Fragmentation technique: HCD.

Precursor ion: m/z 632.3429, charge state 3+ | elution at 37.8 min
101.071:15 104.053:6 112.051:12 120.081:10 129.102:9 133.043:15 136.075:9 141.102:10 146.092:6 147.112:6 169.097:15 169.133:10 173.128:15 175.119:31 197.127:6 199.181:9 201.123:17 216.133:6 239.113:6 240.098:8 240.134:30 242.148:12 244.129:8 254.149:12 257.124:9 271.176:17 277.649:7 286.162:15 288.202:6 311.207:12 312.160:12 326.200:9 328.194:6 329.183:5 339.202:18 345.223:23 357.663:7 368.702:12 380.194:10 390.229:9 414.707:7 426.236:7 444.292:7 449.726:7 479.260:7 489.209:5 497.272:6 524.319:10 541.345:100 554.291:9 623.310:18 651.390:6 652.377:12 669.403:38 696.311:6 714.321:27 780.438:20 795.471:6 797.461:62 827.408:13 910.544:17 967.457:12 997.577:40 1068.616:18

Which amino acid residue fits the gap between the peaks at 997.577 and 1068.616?
Observed difference: 71.039. Matching residue: alanine (A). Residue mass: 71.037.

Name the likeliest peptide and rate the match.
PAAVSAGC(cam)LASLQQPVGIR
Match probability: 0.99

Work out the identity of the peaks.
mz,ion
175.119,y1
288.202,y2
345.223,y3
444.292,y4
541.345,y5
271.176,y5++
669.403,y6
797.461,y7
910.544,y8
997.577,y9
1068.616,y10
169.097,b2
240.134,b3
339.202,b4
426.236,b5
497.272,b6
554.291,b7
714.321,b8
827.408,b9
328.194,y3-NH3
524.319,y5-NH3
652.377,y6-NH3
780.438,y7-NH3
479.260,b6-H2O
696.311,b8-H2O
967.457,b11-H2O
141.102,a2
311.207,a4
169.133,int. PV-CO
173.128,int. SL-CO
197.127,int. PV
201.123,int. SL
242.148,int. LQ
254.149,int. PVG
257.124,int. QQ
329.183,int. SLQ
101.071,imm(Q)
133.043,imm(C(cam))

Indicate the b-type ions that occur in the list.
b2, b3, b4, b5, b6, b7, b8 and b9.

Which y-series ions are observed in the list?
y1, y2, y3, y4, y5, y6, y7, y8, y9 and y10.

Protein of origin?
DNA-dependent protein kinase catalytic subunit (PRKDC, P78527), residues 2873 to 2891.